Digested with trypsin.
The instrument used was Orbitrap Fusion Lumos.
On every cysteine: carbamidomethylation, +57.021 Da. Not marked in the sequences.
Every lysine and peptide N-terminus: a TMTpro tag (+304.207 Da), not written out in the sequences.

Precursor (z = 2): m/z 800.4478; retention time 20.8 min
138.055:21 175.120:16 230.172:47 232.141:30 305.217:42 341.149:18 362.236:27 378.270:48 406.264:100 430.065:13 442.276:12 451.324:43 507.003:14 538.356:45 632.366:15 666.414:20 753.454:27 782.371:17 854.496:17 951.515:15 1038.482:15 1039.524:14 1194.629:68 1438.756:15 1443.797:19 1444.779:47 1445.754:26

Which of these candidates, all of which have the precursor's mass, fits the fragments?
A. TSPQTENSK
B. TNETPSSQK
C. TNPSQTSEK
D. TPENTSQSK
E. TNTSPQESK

It's D: TPENTSQSK. Matching the b and y ions to the spectrum gives 4 for A, 5 for B, 3 for C, 8 for D and 4 for E.

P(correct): 0.99
Peak annotations: 406.264 (b(1)); 1194.629 (y(8)); 378.270 (a(1)); 538.356 (y(2)); 451.324 (y(1)); 305.217 (tag ion); 753.454 (y(4)); 666.414 (y(3)); 341.149 (PEN internal); 854.496 (y(5)); 632.366 (b(3)); 951.515 (y(6)-NH3)